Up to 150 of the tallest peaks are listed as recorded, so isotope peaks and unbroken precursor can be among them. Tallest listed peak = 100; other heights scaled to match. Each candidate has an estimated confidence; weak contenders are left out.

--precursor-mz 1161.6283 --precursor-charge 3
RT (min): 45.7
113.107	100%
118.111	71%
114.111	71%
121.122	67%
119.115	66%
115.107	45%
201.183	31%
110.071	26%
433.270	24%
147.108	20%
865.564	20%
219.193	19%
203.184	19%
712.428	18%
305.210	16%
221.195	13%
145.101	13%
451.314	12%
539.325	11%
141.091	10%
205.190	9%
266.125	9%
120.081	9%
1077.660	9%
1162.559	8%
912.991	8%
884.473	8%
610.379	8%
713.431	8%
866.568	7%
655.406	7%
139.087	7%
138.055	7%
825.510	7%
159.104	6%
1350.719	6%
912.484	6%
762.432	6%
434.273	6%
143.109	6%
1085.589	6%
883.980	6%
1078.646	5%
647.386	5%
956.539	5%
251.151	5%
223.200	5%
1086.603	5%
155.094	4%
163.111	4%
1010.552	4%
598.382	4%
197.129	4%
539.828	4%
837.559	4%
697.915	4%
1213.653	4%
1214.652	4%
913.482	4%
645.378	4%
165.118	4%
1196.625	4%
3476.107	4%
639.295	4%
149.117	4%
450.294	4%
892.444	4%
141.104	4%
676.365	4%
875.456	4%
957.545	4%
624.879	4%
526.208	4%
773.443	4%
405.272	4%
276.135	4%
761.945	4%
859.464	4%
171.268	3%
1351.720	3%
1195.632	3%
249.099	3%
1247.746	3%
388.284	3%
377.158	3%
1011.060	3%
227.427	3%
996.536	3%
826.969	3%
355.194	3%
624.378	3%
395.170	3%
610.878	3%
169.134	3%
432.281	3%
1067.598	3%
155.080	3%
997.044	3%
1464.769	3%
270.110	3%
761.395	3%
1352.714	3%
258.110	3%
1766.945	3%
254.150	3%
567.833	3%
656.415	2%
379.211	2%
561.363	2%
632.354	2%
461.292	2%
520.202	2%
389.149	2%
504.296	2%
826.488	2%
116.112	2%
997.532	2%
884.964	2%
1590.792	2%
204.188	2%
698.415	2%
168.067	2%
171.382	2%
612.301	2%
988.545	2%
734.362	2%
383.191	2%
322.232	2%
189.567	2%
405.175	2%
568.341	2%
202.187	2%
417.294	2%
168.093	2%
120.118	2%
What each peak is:
H immonium: 110.071
reporter ion: 113.107
reporter ion: 114.111
reporter ion: 115.107
reporter ion: 116.112
reporter ion: 118.111
reporter ion: 119.115
reporter ion: 120.118
reporter ion: 121.122
internal GPV: 254.150
internal PDG: 270.110
intact tag: 305.210
internal PDGI: 383.191
internal QEM: 389.149
internal FQE: 405.175
a1: 405.272
b1: 433.270
b1 M+1: 434.273
y1: 451.314
internal FQED: 520.202
internal HQEM: 526.208
b4++: 539.325
b4++ M+1: 539.828
b5++: 567.833
y2: 598.382
b6++: 624.378
b6++ M+1: 624.879
y3: 655.406
y3 M+1: 656.415
b7++: 697.915
b7++ M+1: 698.415
y4: 712.428
y4 M+1: 713.431
b8++: 761.945
y5: 825.510
a2: 837.559
b2: 865.564
b2 M+1: 866.568
b10-NH3++: 875.456
b10++: 883.980
b11++: 912.484
b11++ M+1: 912.991
y6: 956.539
y6 M+1: 957.545
b13++: 1010.552
b13++ M+1: 1011.060
y7-H2O: 1067.598
b4: 1077.660
y7: 1085.589
y8-H2O: 1195.632
y8-NH3: 1196.625
y8: 1213.653
y8 M+1: 1214.652
b6: 1247.746
y9: 1350.719
y9 M+1: 1351.720
y9 M+2: 1352.714
b10: 1766.945
Peptide matches:
#1 [iTRAQ8plex]-QK[iTRAQ8plex]PDGIFQEDGPVIHQEMIGGFK[iTRAQ8plex] - 0.99
PTMs: an iTRAQ 8-plex tag on the N-terminus, an iTRAQ 8-plex tag on K2 and an iTRAQ 8-plex tag on K23 | Molecular formula: C136[13C]21H248N39[15N]3O44S | Monoisotopic mass: 3481.8796 Da | Error: -4.7 ppm | Cleavages seen: 19 of 22 | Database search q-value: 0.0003 | Stretches of unproven order: P3-D4, E9-D10, P12-V13

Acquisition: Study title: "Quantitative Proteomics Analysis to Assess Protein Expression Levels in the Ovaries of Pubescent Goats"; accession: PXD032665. Sample organism: Capra hircus. Sample details: strain: Anhui white goat; material: ovary; itraq mix: prepubertal and pubertal ovaries. The digestion used trypsin. What were the spectra measured on? Q Exactive HF.